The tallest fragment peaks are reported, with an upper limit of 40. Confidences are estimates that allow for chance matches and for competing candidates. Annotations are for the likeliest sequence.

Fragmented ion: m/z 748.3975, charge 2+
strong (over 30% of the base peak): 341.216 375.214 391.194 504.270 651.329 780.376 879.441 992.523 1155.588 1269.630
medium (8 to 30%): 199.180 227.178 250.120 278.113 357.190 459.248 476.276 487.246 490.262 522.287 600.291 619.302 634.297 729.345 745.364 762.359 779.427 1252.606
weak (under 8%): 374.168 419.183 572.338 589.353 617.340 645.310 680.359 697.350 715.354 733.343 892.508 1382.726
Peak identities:
| m/z | ion |
|---|---|
| 199.18 | a2 |
| 227.18 | b2 |
| 278.11 | internal-NY |
| 341.22 | b3 |
| 391.19 | internal-INY |
| 487.25 | b4-NH3 |
| 490.26 | internal-NYLV |
| 504.27 | b4 |
| 522.29 | y3 |
| 634.30 | y4-NH3 |
| 651.33 | y4 |
| 762.36 | y5-H2O |
| 780.38 | y5 |
| 879.44 | y6 |
| 992.52 | y7 |
| 1155.59 | y8 |
| 1252.61 | y9-NH3 |
| 1269.63 | y9 |
| 1382.73 | y10 |
First choice: LINYLVEEFK(+100.02)K
Chance of being right: 0.60
Alternatives: LINYLVEEFKK(+100.02) 0.30

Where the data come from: The digestion used trypsin.